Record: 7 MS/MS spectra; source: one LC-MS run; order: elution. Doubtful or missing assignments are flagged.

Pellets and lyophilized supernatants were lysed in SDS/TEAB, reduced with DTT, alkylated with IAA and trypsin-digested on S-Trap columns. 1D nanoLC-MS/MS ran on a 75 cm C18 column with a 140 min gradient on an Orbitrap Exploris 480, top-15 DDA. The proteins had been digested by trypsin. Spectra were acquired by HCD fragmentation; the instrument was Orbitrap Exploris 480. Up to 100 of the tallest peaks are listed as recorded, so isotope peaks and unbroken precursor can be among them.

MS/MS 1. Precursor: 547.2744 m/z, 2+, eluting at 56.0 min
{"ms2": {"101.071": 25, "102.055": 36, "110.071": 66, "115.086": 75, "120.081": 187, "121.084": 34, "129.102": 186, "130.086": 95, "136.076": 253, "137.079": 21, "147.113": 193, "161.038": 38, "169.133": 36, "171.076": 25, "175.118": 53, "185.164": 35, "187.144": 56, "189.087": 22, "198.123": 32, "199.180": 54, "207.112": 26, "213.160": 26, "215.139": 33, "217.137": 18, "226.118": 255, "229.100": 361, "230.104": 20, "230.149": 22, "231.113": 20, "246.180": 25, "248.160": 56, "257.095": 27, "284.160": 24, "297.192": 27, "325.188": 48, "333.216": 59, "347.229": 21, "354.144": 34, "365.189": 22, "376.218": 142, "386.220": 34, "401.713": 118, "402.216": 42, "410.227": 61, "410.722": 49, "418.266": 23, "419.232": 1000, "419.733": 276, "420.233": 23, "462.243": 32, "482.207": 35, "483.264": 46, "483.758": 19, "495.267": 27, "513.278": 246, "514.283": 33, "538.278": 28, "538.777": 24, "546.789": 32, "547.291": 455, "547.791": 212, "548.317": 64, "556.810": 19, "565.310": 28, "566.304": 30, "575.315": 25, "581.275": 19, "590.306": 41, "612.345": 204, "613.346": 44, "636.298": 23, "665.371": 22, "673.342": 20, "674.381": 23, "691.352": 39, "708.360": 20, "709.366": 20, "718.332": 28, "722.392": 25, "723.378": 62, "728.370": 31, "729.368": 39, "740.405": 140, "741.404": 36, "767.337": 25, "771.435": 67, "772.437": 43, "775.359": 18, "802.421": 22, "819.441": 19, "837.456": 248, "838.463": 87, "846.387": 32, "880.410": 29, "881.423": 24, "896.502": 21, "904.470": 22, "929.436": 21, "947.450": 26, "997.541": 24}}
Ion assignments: [(101.071, "imm(Q)"), (110.071, "imm(H)"), (129.102, "y1-H2O"), (130.086, "y1-NH3"), (147.113, "y1"), (198.123, "int(PQ-CO)"), (226.118, "int(PQ)"), (229.100, "a2"), (230.104, "a2+i"), (230.149, "y2-H2O"), (248.160, "y2"), (257.095, "b2"), (325.188, "int(PQV)"), (354.144, "b3"), (376.218, "y4"), (410.227, "y8-H2O²⁺"), (410.722, "y8-NH3²⁺"), (419.232, "y8²⁺"), (419.733, "y8²⁺+i"), (420.233, "y8²⁺+2i"), (462.243, "int(PQVH)"), (482.207, "b4"), (495.267, "y5-H2O"), (513.278, "y5"), (514.283, "y5+i"), (581.275, "b5"), (590.306, "int(PQVHGA)"), (612.345, "y6"), (613.346, "y6+i"), (718.332, "b6"), (722.392, "y7-H2O"), (723.378, "y7-NH3"), (740.405, "y7"), (741.404, "y7+i"), (775.359, "b7"), (819.441, "y8-H2O"), (837.456, "y8"), (838.463, "y8+i"), (846.387, "b8"), (929.436, "b9-H2O")]
Hits: {"C[+39.9949]IPQVHGATK": "75%", "none of these": "25%"}

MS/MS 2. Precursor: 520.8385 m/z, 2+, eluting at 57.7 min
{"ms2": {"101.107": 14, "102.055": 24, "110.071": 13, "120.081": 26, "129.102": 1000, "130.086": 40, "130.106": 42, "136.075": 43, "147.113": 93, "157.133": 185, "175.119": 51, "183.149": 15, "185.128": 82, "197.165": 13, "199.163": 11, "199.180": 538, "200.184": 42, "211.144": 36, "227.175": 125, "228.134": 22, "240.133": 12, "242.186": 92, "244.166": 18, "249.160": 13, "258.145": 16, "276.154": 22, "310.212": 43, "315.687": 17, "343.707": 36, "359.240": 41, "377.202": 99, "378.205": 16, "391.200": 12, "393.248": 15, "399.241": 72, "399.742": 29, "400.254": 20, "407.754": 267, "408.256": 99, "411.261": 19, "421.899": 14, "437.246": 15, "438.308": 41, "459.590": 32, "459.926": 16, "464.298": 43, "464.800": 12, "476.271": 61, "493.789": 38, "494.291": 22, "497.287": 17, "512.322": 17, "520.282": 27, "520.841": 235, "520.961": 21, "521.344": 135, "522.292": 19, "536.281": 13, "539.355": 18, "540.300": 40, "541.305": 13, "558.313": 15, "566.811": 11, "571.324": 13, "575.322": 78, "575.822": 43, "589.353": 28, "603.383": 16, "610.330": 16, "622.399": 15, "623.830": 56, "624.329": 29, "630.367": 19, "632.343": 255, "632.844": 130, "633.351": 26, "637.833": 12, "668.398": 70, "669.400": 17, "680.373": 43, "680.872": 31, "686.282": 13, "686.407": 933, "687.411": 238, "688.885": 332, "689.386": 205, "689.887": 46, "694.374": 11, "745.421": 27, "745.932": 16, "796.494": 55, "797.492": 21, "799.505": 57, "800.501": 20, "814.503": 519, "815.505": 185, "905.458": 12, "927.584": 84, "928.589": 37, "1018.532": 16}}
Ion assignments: [(101.107, "imm(K)"), (102.055, "imm(E)"), (129.102, "y1-H2O"), (130.086, "y1-NH3"), (130.106, "y1-H2O+i"), (147.113, "y1"), (183.149, "int(PL-CO)"), (199.180, "a2"), (200.184, "a2+i"), (211.144, "int(PL)"), (227.175, "b2"), (242.186, "int(IK)"), (258.145, "y2-H2O"), (276.154, "y2"), (310.212, "int(PLV)"), (343.707, "y6²⁺"), (377.202, "y3"), (378.205, "y3+i"), (399.241, "y7-NH3²⁺"), (399.742, "y7-NH3²⁺+i"), (407.754, "y7²⁺"), (408.256, "y7²⁺+i"), (411.261, "int(PLVT)"), (438.308, "int(KPLV)"), (464.298, "y8²⁺"), (464.800, "y8²⁺+i"), (476.271, "y4"), (512.322, "parent-NH3²⁺"), (520.841, "parent²⁺"), (521.344, "parent²⁺+i"), (540.300, "int(PLVTE)"), (541.305, "int(PLVTE)+i"), (589.353, "y5"), (668.398, "y6-H2O"), (669.400, "y6-H2O+i"), (686.407, "y6"), (687.411, "y6+i"), (796.494, "y7-H2O"), (797.492, "y7-H2O+i"), (814.503, "y7"), (815.505, "y7+i"), (927.584, "y8"), (928.589, "y8+i")]
Hits: {"IIKPLVTEK": "50%", "IIKPIVTEK": "50%"}

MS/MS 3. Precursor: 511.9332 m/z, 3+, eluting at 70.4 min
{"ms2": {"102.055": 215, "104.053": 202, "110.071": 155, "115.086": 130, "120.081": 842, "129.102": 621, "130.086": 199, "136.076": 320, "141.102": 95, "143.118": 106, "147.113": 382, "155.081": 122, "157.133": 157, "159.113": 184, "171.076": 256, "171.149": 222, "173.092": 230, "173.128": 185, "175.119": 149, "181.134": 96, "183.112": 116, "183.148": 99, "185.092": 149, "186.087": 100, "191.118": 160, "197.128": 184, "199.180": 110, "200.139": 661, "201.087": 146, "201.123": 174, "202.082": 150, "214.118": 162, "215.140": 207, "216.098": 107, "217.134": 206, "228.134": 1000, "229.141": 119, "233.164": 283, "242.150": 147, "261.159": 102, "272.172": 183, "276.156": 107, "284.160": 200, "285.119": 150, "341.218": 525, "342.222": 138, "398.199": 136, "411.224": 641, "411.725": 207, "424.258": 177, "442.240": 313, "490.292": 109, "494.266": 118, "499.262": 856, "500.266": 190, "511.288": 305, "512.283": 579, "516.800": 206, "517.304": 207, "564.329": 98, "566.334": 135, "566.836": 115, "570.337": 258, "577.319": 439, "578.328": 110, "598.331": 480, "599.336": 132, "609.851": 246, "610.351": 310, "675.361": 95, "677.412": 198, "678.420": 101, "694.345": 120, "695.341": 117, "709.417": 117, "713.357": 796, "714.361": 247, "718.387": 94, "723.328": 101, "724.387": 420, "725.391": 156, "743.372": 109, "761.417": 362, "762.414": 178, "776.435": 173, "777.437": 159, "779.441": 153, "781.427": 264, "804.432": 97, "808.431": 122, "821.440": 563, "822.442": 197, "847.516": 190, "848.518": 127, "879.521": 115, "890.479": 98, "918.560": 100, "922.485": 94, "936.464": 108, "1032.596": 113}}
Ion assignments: [(102.055, "imm(E)"), (120.081, "imm(F)"), (129.102, "y1-H2O"), (130.086, "y1-NH3"), (147.113, "y1"), (276.156, "y2"), (411.224, "y7²⁺"), (411.725, "y7²⁺+i"), (442.240, "b4"), (490.292, "y4"), (499.262, "b5"), (500.266, "b5+i"), (570.337, "a6"), (577.319, "y5"), (598.331, "b6"), (599.336, "b6+i"), (694.345, "b13²⁺"), (713.357, "b7"), (714.361, "b7+i"), (724.387, "y6"), (725.391, "y6+i"), (821.440, "y7"), (822.442, "y7+i"), (936.464, "y8")]
Hits: {"RLGN[+0.9840]GVDPFSTIEK": "90%"}
Monoisotopic mass: 1532.7835 Da
Intensity explained: 38%
Residues whose order the peaks leave open: R1-N4, T11-I12

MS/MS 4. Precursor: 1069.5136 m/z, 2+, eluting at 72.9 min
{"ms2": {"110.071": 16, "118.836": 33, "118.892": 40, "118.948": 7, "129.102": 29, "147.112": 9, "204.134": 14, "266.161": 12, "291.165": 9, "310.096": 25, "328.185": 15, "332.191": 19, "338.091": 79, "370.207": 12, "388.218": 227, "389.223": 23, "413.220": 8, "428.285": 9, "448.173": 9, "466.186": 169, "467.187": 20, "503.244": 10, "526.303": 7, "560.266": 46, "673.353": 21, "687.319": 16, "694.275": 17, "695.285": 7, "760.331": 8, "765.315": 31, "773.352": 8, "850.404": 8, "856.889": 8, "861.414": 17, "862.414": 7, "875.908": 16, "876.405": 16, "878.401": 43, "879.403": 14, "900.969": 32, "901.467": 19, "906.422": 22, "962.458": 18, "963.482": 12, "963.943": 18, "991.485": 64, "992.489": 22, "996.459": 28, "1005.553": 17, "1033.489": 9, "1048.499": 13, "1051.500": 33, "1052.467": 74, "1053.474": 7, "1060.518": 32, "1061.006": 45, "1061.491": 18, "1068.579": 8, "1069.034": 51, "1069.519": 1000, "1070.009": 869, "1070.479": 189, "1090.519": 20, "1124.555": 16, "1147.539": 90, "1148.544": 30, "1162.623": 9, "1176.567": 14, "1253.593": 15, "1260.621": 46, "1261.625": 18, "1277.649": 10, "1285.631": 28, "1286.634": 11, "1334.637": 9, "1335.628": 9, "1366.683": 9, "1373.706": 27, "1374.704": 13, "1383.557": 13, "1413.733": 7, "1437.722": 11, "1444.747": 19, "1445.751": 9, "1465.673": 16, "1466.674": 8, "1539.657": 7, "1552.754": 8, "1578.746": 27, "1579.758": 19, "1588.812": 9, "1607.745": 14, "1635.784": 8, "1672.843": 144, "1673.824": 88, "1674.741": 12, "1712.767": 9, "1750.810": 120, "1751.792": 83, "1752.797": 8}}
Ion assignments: [(110.071, "imm(H)"), (129.102, "y1-H2O"), (147.112, "y1"), (204.134, "y2"), (266.161, "int(HK)"), (291.165, "y3"), (310.096, "a3"), (338.091, "b3"), (370.207, "y4-H2O"), (388.218, "y4"), (389.223, "y4+i"), (413.220, "int(PMAL)"), (448.173, "b4-H2O"), (466.186, "b4"), (467.187, "b4+i"), (503.244, "y5"), (526.303, "int(PMALI)"), (560.266, "y6"), (673.353, "y7"), (694.275, "b6"), (765.315, "b7"), (850.404, "a8"), (861.414, "y9"), (862.414, "y9+i"), (875.908, "b18²⁺"), (876.405, "b18²⁺+i"), (878.401, "b8"), (879.403, "b8+i"), (900.969, "y19²⁺"), (901.467, "y19²⁺+i"), (962.458, "y10"), (963.482, "a9"), (991.485, "b9"), (992.489, "b9+i"), (996.459, "b21²⁺"), (1033.489, "y11"), (1048.499, "b10"), (1060.518, "parent-H2O²⁺"), (1061.006, "parent-NH3²⁺"), (1090.519, "y12"), (1147.539, "y13"), (1148.544, "y13+i"), (1176.567, "b12"), (1260.621, "y14"), (1261.625, "y14+i"), (1334.637, "b14"), (1373.706, "y15"), (1374.704, "y15+i"), (1444.747, "y16"), (1445.751, "y16+i"), (1465.673, "b15"), (1466.674, "b15+i"), (1578.746, "b16"), (1579.758, "b16+i"), (1635.784, "b17"), (1672.843, "y18"), (1750.810, "b18")]
Hits: {"C[+39.9949]GHKPMALIGGATGMIGDPSGK": "70%", "none of these": "30%"}

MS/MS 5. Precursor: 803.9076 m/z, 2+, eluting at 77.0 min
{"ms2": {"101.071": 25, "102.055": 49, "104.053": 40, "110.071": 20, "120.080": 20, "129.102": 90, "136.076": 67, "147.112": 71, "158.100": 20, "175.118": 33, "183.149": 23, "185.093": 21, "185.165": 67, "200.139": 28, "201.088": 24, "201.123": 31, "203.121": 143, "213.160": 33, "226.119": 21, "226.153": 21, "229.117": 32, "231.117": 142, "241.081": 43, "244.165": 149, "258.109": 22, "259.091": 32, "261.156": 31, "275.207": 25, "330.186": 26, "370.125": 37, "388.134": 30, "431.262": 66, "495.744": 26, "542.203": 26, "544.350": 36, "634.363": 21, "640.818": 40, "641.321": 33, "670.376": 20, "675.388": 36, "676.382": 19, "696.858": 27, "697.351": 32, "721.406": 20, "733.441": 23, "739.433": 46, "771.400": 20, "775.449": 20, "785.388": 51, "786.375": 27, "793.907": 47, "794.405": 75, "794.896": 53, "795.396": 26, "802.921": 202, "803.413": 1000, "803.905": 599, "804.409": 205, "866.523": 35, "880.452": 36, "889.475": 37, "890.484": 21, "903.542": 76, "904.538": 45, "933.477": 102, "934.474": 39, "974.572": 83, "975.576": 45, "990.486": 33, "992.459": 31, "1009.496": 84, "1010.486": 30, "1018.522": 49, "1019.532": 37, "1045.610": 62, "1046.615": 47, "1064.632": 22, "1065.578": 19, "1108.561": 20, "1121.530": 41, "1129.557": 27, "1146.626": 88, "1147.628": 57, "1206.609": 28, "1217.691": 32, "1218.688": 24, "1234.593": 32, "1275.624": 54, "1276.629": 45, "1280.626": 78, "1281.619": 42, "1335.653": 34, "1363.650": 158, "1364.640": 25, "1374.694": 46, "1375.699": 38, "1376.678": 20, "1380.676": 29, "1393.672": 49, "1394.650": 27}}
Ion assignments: [(101.071, "imm(Q)"), (102.055, "imm(E)"), (104.053, "imm(M)"), (129.102, "y1-H2O"), (147.112, "y1"), (203.121, "a2"), (231.117, "b2"), (261.156, "y2"), (330.186, "b3"), (431.262, "y4"), (544.350, "y5"), (675.388, "y6"), (793.907, "parent-H2O²⁺"), (794.405, "parent-NH3²⁺"), (889.475, "y8"), (890.484, "y8+i"), (1018.522, "y9"), (1019.532, "y9+i"), (1129.557, "y10-NH3"), (1275.624, "y11"), (1276.629, "y11+i"), (1374.694, "y12"), (1375.699, "y12+i")]
Hits: {"MVVEQEDVMIGLNK selected as M+2": "99%"}
Monoisotopic mass: 1603.7950 Da
Intensity explained: 20%
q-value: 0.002
Residues whose order the peaks leave open: M1-V2, E4-Q5, D7-V8, G11-L12

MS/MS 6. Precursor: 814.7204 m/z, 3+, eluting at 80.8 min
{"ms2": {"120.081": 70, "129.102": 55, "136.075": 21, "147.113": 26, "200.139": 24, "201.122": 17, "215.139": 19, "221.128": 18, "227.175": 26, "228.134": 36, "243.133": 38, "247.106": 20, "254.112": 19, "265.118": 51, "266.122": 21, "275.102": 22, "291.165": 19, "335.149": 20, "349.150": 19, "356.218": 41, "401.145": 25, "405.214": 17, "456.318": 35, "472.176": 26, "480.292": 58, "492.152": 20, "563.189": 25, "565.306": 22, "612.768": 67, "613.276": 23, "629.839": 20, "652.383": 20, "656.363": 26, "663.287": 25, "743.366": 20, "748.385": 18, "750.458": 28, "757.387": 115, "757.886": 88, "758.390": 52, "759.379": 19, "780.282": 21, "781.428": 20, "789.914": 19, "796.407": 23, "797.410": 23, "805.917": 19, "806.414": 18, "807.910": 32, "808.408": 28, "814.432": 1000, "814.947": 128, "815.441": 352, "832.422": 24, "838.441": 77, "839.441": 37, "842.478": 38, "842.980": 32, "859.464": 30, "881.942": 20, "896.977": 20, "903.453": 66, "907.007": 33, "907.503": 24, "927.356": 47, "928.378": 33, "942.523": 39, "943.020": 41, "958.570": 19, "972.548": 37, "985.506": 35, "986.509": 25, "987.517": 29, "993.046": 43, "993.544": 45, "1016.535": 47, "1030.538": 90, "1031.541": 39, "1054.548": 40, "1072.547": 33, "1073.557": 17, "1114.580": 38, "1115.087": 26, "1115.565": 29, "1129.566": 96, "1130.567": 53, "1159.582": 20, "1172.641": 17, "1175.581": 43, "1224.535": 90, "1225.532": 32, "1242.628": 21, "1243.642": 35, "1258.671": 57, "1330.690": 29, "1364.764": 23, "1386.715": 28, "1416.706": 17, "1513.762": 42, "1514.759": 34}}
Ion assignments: [(120.081, "imm(F)"), (129.102, "y1-H2O"), (136.075, "imm(Y)"), (147.113, "y1"), (265.118, "a2"), (266.122, "a2+i"), (275.102, "b2-H2O"), (349.150, "int(GSFG)"), (405.214, "int(IGSF)"), (480.292, "y4"), (492.152, "b4-H2O"), (563.189, "b5-H2O"), (652.383, "y6"), (748.385, "y15-H2O²⁺"), (757.387, "y15²⁺"), (757.886, "y15²⁺+i"), (758.390, "y15²⁺+2i"), (781.428, "y7"), (807.910, "y16²⁺"), (808.408, "y16²⁺+i"), (838.441, "y8"), (839.441, "y8+i"), (928.378, "b8"), (985.506, "y9"), (986.509, "y9+i"), (987.517, "y9+2i"), (1054.548, "y10-H2O"), (1072.547, "y10"), (1073.557, "y10+i"), (1129.566, "y11"), (1130.567, "y11+i"), (1242.628, "y12"), (1243.642, "y12+i"), (1416.706, "y14"), (1513.762, "y15"), (1514.759, "y15+i")]
Hits: {"EYGC[+57.0215]AVFTPSSIGSFGEATPHVK selected as M+1": "99%"}
Monoisotopic mass: 2440.1369 Da
Intensity explained: 29%
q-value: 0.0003
Residues whose order the peaks leave open: E1-F7, A18-T19, P20-V22

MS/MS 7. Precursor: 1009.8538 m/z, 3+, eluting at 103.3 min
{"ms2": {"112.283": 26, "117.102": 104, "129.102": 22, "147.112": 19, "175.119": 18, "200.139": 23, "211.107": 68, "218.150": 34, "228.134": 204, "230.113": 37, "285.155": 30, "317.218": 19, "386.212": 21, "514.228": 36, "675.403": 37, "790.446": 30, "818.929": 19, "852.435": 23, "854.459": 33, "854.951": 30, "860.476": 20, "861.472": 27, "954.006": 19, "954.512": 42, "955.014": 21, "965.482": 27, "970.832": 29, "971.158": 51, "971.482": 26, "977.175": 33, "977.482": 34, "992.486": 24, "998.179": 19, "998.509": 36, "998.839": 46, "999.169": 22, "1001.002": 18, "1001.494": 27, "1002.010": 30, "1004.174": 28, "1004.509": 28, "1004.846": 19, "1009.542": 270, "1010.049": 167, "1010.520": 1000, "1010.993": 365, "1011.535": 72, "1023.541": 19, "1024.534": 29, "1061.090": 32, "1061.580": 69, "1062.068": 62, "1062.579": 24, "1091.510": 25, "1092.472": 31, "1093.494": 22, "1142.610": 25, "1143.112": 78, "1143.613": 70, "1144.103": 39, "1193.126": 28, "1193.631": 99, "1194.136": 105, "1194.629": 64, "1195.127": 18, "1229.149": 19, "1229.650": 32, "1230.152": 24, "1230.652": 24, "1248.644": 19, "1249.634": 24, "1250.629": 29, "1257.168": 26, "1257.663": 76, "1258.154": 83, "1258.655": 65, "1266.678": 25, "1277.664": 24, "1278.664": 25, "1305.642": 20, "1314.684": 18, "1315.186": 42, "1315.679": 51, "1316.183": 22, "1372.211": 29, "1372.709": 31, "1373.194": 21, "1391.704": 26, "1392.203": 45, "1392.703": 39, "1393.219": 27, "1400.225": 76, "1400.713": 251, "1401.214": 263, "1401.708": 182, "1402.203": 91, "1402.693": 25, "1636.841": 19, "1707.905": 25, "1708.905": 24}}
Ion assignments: [(129.102, "y1-H2O"), (147.112, "y1"), (200.139, "a2"), (211.107, "b2-NH3"), (218.150, "y2"), (228.134, "b2"), (230.113, "int(GAT)"), (285.155, "b3"), (317.218, "y3"), (514.228, "b5"), (675.403, "y7"), (790.446, "y8"), (818.929, "y16²⁺"), (854.459, "y17²⁺"), (861.472, "y9"), (954.512, "y19²⁺"), (955.014, "y19²⁺+i"), (1004.174, "parent-NH3³⁺"), (1004.509, "parent-NH3³⁺+i"), (1004.846, "parent-NH3³⁺+2i"), (1024.534, "y10"), (1061.580, "y21²⁺"), (1143.112, "y22²⁺"), (1143.613, "y22²⁺+i"), (1193.631, "y23²⁺"), (1194.136, "y23²⁺+i"), (1194.629, "y23²⁺+2i"), (1195.127, "y23²⁺+3i"), (1229.149, "y24²⁺"), (1229.650, "y24²⁺+i"), (1230.152, "y24²⁺+2i"), (1230.652, "y24²⁺+3i"), (1248.644, "y12-H2O"), (1249.634, "y12-NH3"), (1250.629, "y12-NH3+i"), (1257.663, "y25²⁺"), (1258.154, "y25²⁺+i"), (1258.655, "y25²⁺+2i"), (1266.678, "y12"), (1315.186, "y26²⁺"), (1315.679, "y26²⁺+i"), (1316.183, "y26²⁺+2i"), (1372.211, "y27²⁺"), (1372.709, "y27²⁺+i"), (1391.704, "b14"), (1392.703, "b14+i"), (1400.713, "y28²⁺"), (1401.214, "y28²⁺+i"), (1401.708, "y28²⁺+2i"), (1402.203, "y28²⁺+3i"), (1636.841, "y16"), (1707.905, "y17"), (1708.905, "y17+i")]
Hits: {"VQGNDGATYTLTVAANGKELYAN[+0.9840]GTSLVAK": "98%"}
Monoisotopic mass: 3026.5197 Da
Intensity explained: 47%
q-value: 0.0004
Residues whose order the peaks leave open: V1-Q2, T10-L11, T12-V13, A15-K18, E19-L20, G24-L27